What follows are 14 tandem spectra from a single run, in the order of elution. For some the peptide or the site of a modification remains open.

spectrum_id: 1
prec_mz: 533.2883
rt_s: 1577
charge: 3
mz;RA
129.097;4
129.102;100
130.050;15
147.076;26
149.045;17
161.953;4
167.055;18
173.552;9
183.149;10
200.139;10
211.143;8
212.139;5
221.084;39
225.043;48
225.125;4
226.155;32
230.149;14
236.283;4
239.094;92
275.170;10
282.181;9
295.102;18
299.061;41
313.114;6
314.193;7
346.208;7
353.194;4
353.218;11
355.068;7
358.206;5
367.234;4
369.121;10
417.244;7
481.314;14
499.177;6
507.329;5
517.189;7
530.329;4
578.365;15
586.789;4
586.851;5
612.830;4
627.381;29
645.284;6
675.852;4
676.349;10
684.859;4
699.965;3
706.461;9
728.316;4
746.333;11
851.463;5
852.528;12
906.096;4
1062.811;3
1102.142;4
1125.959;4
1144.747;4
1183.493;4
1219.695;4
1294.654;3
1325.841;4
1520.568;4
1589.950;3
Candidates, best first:
* TKQDSGEPKPLAAKQ - near certain, 99%
What each peak is: y1-NH3 130.050, y1 147.076, b2-H2O 212.139, b2 230.149, y2 275.170, int(PLA) 282.181, y6++ 314.193, y3 346.208, int(PLAA) 353.218, b3 358.206, y4 417.244, int(PLAAK) 481.314, int(PKPLA) 507.329, y5 530.329, int(PKPLAA) 578.365, y6 627.381, y13-H2O++ 675.852, y13-NH3++ 676.349, y13++ 684.859, b7-H2O 728.316, b7 746.333, y8 852.528

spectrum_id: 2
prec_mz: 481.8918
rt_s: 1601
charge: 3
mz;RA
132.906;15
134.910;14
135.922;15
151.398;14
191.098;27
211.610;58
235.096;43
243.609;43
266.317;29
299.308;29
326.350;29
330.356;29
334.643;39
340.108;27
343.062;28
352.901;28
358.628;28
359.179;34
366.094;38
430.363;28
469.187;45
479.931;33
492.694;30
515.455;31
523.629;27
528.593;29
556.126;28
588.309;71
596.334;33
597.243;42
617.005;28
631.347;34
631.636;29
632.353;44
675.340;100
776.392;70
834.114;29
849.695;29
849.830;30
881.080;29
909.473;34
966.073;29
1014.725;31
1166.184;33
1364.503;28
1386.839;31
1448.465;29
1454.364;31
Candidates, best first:
* HSPM(ox)QATSGINER - very likely, 90%
What each peak is: b4++ 235.096, b6++ 334.643, b4 469.187, y5 588.309, b5 597.243, y6 675.340, y7 776.392

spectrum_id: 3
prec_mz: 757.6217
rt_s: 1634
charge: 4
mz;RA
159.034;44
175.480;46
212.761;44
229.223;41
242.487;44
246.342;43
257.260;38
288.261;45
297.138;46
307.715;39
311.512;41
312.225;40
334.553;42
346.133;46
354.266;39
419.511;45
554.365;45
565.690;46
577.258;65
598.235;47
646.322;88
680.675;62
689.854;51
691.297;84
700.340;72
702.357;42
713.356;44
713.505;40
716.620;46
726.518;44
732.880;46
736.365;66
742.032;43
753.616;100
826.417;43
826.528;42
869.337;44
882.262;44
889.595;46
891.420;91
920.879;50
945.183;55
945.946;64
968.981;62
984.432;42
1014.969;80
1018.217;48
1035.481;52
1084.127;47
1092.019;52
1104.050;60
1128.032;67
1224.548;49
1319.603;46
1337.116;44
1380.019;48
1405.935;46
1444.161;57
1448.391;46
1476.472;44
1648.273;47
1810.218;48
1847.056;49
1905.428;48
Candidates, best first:
* AARPGKHGPQHSTRPENDTVSLNGEESR - toss-up, 60%
What each peak is: y5 577.258, b18+++ 646.322, y6 691.297, b14-NH3++ 732.880, b21+++ 742.032, y8 891.420, y17++ 945.946, b18++ 968.981, b21-NH3++ 1104.050

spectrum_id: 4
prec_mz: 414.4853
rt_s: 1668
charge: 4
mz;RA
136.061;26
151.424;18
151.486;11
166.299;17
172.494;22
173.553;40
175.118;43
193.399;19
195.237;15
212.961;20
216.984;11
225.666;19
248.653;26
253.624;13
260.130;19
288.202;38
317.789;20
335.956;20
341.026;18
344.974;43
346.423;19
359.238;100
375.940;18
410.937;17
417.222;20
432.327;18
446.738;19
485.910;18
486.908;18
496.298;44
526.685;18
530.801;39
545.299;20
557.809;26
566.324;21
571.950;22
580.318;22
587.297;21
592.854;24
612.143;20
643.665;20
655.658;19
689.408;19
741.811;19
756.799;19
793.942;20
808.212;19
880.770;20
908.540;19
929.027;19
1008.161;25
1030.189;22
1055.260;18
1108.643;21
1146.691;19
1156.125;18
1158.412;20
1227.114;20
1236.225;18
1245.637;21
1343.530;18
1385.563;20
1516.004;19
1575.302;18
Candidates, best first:
* NAERPARPPVAHALR - very likely, 90%
What each peak is: y1 175.118, y4++ 248.653, y2 288.202, y12++++ 335.956, y3 359.238, b8++ 446.738, y4 496.298, b11++ 580.318, y11++ 592.854

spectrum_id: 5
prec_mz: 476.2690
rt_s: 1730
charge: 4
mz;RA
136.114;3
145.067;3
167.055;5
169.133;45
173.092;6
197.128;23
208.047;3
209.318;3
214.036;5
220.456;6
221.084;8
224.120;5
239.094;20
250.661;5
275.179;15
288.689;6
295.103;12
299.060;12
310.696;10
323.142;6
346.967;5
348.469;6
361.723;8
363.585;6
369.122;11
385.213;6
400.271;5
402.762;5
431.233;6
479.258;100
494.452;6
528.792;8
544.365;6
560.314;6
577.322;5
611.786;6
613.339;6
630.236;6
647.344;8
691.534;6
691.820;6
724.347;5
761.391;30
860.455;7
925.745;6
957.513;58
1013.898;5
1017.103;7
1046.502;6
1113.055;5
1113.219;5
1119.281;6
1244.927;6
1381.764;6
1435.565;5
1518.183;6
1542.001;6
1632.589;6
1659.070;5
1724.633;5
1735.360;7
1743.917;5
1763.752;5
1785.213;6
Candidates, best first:
* HKTPITAPVPVNSEKQR - very likely, 90%
What each peak is: b4-NH3++ 224.120, y10+++ 385.213, y8++ 479.258, y9++ 528.792, y4 560.314, y10++ 577.322, y5 647.344, y6 761.391, y7 860.455, y8 957.513

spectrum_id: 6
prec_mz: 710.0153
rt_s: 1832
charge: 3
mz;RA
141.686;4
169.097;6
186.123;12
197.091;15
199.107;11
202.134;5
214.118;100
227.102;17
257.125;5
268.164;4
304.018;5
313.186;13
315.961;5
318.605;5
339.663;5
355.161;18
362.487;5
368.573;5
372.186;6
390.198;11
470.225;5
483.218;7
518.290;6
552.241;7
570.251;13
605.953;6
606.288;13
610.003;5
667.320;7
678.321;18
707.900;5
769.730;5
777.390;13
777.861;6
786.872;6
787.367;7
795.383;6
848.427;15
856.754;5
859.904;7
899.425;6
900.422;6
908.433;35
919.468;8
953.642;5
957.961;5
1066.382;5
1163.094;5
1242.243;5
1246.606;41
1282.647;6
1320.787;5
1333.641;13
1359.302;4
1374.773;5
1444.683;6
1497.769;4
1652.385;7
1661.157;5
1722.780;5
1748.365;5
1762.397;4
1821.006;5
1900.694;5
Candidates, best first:
* VNVPEQQSPETAAVC(cam)KNEK - near certain, 99%
What each peak is: a2 186.123, b2-NH3 197.091, int(PE-CO) 199.107, b2 214.118, int(PE) 227.102, int(QQ) 257.125, b3 313.186, y5++ 339.663, int(PEQ) 355.161, y3-H2O 372.186, y3 390.198, int(PETAA) 470.225, int(PEQQ) 483.218, y4 518.290, int(PEQQS) 570.251, y16+++ 605.953, y16+++ isotope 606.288, y12++ 667.320, y5 678.321, y6 777.390, y14-NH3++ 786.872, y14-NH3++ isotope 787.367, y14++ 795.383, y7 848.427, y15++ 859.904, y16-H2O++ 899.425, y16++ 908.433, y8 919.468, y17++ 957.961, y11 1246.606, y12 1333.641, y13-NH3 1444.683

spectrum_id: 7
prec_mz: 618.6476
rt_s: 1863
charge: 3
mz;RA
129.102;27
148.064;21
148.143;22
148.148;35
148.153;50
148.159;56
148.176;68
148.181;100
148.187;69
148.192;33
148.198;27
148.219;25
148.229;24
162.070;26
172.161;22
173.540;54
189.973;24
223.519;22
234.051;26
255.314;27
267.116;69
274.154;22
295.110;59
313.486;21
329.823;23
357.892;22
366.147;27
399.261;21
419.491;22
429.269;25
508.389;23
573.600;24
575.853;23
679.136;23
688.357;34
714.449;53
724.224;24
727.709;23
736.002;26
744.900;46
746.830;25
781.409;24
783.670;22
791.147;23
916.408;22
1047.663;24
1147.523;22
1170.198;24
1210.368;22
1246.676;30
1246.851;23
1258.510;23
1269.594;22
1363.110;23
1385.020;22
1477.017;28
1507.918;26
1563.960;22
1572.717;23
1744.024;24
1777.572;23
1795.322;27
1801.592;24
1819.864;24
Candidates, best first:
* M(ox)FALESGEASTPKDKVK - very likely, 90%
What each peak is: y1-H2O 129.102, a2 267.116, b2 295.110, b3 366.147, y13++ 688.357, y6 714.449, y14++ 744.900, y12 1246.676

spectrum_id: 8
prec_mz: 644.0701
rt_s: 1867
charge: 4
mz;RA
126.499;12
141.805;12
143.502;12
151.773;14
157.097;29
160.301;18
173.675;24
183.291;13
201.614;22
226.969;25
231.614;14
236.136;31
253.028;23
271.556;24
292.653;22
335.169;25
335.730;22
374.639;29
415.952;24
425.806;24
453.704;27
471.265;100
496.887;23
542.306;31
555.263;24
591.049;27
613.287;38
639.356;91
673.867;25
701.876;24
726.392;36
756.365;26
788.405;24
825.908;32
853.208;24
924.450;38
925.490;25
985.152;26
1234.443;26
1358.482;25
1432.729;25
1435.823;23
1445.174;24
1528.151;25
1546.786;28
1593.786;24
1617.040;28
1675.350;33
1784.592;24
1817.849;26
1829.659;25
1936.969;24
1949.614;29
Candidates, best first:
* SPLYAHSPAPYAHQQAQSPAPQAR - very likely, 90%
What each peak is: a2 157.097, y4++ 236.136, b6++ 335.169, y4 471.265, y5 542.306, y6 639.356, y7 726.392, b7 756.365, b9 924.450, y9 925.490

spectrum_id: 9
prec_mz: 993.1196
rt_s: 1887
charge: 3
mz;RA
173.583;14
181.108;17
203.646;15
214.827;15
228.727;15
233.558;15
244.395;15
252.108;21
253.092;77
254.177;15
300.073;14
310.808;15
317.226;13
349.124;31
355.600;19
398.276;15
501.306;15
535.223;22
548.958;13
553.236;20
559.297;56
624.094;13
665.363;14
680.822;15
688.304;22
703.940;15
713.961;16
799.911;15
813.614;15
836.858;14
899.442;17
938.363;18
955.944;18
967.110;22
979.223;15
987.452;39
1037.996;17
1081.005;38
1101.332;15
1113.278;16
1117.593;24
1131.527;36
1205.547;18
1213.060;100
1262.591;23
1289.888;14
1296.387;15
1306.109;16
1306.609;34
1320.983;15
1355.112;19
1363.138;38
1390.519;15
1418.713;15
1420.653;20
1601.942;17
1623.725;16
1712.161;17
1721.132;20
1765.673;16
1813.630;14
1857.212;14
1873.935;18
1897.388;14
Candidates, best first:
* HDNSVYTSNYGVYGSTDMSSQRKPQR - very likely, 90%
What each peak is: b2 253.092, b3-H2O 349.124, b5-H2O 535.223, b5 553.236, y9++ 559.297, precursor-NH3+++ 987.452, y19++ 1081.005, y9 1117.593, y20++ 1131.527, y21++ 1213.060, y22++ 1262.591, y23++ 1306.109, y23++ isotope 1306.609, y24++ 1363.138, y25++ 1420.653

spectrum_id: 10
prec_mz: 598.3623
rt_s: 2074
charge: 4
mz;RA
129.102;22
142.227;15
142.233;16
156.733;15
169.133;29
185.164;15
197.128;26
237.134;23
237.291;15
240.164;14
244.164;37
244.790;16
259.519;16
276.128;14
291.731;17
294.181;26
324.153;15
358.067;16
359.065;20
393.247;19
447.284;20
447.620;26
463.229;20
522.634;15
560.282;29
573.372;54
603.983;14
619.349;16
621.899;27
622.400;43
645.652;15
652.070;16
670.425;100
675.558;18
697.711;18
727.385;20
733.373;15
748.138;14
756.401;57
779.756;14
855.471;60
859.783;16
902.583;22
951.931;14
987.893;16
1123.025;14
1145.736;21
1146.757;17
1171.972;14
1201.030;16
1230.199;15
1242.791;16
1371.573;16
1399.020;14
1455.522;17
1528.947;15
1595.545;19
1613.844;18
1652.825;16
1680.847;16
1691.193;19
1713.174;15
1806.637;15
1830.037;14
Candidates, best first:
* VHPEPPVVPVPPPPKPAIVKAPK - very likely, 90%
What each peak is: y1-H2O 129.102, b2 237.134, y2 244.164, int(PPV) 294.181, int(PEP) 324.153, int(PPVV) 393.247, y13+++ 447.284, y13+++ isotope 447.620, b4 463.229, b5 560.282, y11++ 573.372, y12++ 621.899, y13++ 670.425, b7 756.401, b8 855.471, y11 1145.736, y12 1242.791

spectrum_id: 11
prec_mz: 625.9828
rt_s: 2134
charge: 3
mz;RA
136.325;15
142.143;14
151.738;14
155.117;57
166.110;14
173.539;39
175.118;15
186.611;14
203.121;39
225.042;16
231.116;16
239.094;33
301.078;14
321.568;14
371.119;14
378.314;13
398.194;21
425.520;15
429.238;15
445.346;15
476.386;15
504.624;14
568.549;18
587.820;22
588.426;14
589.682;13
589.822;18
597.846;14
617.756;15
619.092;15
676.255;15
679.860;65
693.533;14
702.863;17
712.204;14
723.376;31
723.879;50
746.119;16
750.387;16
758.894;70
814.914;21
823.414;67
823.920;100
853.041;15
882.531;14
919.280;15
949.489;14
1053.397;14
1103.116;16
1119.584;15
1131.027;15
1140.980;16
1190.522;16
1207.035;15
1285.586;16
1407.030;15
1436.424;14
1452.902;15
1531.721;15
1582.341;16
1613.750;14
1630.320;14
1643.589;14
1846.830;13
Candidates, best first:
* VMEASPSPQSVGREFVR - very likely, 90%
What each peak is: y1 175.118, a2 203.121, b2 231.116, y10++ 587.820, y12++ 679.860, y13++ 723.376, y13++ isotope 723.879, y14-NH3++ 750.387, y14++ 758.894, y15++ 823.414, y15++ isotope 823.920

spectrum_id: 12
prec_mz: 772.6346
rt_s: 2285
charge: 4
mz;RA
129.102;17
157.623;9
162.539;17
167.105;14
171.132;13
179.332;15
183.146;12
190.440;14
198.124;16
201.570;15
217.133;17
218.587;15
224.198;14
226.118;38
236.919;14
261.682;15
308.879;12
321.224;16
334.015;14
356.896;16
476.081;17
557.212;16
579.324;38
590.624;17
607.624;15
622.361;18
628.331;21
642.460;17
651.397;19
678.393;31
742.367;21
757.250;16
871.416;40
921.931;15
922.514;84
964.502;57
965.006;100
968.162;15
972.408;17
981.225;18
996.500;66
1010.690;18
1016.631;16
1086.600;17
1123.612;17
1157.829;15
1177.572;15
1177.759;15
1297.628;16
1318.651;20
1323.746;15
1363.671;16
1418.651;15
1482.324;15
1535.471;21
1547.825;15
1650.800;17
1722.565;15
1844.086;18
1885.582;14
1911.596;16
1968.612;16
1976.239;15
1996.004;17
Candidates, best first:
* VKVEGDNEPQPSAPREEGM(ox)VPFVFVGTR - very likely, 90%
What each peak is: y5 579.324, b6 628.331, y6 678.393, b7 742.367, b8 871.416, y8 922.514, y18-CH4SO++ 964.502, y18-CH4SO++ isotope 965.006, y18++ 996.500

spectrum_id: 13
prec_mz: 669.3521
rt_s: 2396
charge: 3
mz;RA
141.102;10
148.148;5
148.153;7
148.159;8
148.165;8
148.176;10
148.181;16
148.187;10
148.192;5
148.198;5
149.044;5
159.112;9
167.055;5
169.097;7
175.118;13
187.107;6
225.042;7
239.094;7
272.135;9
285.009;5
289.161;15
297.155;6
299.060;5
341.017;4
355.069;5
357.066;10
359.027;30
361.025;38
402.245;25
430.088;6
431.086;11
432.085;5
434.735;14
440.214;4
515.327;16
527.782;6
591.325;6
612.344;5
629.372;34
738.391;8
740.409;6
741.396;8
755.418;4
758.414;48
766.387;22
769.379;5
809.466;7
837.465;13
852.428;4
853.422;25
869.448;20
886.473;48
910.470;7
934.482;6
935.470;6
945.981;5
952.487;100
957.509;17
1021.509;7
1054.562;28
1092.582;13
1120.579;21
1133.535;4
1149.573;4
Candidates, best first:
* VSTFRFVDPAQENIINR - toss-up, 50%
* VSTFRFVDPAQENLINR - toss-up, 50%
I/L variants: identical fragment masses.
What each peak is for the first candidate: a2 159.112, b2-H2O 169.097, y1 175.118, b2 187.107, y2-NH3 272.135, y2 289.161, int(PAQ) 297.155, y3 402.245, y7-H2O++ 434.735, y4 515.327, y9++ 527.782, b5 591.325, y5-NH3 612.344, y5 629.372, b6 738.391, y6-H2O 740.409, y6-NH3 741.396, y6 758.414, a7 809.466, b7 837.465, y7-NH3 869.448, y7 886.473, y15++ 910.470, b8-H2O 934.482, b8-NH3 935.470, b8 952.487, y8 957.509, y9 1054.562, a10 1092.582, b10 1120.579

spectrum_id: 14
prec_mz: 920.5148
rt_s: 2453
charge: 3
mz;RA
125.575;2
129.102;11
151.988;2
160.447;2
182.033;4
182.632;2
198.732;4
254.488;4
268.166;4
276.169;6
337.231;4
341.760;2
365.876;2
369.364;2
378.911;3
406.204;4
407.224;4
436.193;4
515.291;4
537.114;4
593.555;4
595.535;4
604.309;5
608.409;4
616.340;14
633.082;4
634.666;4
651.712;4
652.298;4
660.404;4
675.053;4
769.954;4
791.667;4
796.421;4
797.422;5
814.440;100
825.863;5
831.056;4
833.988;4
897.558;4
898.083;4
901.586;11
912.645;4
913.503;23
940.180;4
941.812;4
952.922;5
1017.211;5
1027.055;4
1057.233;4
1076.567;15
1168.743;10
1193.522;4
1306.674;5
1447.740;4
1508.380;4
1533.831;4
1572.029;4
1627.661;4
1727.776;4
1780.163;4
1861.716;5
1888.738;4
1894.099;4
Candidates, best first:
* FKTVALKLPVAPSTTEYVPTPISGSR - very likely, 90%
What each peak is: int(PVA) 268.166, b2 276.169, y4 406.204, y6 616.340, b6 660.404, y8-H2O 796.421, y8-NH3 797.422, y8 814.440, b8 901.586, y9 913.503, y10 1076.567, b11 1168.743, y12 1306.674

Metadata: Digested with trypsin. Instrument: Orbitrap Fusion.